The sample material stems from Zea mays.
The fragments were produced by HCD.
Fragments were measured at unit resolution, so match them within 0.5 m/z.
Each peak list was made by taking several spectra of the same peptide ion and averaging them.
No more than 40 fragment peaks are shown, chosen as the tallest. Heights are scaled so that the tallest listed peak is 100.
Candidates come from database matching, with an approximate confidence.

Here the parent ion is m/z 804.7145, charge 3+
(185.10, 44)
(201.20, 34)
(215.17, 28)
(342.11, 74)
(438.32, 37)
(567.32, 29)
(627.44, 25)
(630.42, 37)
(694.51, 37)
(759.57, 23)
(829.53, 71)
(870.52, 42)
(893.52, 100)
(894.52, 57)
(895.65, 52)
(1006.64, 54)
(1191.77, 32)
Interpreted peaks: 694.51: y5 | 893.52: y7 | 1006.64: y8 | 1191.77: y10 | 438.32: b3 | 567.32: b4 | 894.52: y7 iso1
Proposed peptides:
1. YHHEVDPDEVNALAQLM(ox)TWK, probability 80%
2. YHHEVDPDEVNALAQLMTW(ox)K, probability 10%
Localization is not certain.
From protein: Glutamate dehydrogenase (GDH1, Q43260) | Position in protein: 71-90